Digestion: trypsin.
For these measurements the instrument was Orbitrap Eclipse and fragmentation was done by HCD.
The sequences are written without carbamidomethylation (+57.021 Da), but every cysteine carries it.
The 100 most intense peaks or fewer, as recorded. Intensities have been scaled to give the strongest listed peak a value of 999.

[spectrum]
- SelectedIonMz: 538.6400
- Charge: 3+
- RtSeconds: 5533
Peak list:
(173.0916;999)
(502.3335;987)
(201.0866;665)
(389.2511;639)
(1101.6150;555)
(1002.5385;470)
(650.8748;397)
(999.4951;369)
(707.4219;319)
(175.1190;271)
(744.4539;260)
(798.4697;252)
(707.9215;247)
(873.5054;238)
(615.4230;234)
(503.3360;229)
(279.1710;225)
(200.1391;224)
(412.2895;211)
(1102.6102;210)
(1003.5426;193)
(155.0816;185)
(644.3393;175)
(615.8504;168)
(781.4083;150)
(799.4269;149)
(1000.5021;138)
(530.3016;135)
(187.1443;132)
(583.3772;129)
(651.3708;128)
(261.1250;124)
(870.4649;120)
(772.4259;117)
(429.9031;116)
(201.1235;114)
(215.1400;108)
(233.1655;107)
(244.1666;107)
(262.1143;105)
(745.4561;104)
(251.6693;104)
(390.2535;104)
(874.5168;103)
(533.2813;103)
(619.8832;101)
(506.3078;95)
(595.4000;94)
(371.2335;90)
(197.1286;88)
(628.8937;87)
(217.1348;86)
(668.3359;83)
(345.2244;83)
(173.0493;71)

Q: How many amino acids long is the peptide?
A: The peptide has 14 residues.

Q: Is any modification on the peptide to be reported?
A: Negative.

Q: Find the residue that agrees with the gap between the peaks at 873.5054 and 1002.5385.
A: A gap of 129.0331 fits glutamate (E), residue mass 129.0426.

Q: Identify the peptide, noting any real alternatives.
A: AELAKVEEEIITLR, probability 99%

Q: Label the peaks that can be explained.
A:
mz,ion
173.0916,a2
502.3335,y4
201.0866,b2
389.2511,y3
1101.6150,y9
1002.5385,y8
650.8748,y11++
999.4951,b9
707.4219,y12++
175.1190,y1
744.4539,y6
707.9215,y12++ 13C
873.5054,y7
615.4230,y5
503.3360,y4 13C
200.1391,internal AK
412.2895,internal LAKV
1102.6102,y9 13C
1003.5426,y8 13C
1000.5021,b9 13C
187.1443,internal IT-CO
651.3708,y11++ 13C
870.4649,b8
215.1400,internal IT
745.4561,y6 13C
251.6693,y4++
390.2535,y3 13C
371.2335,y3-H2O
197.1286,internal IT-H2O

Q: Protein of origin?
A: Uncharacterized protein C20orf135-like (I79_009897, G3HH02), residues 484 to 497 (shared; other genes: 1).

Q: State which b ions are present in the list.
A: b2, b8 and b9.

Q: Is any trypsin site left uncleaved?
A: n = 1; after K5.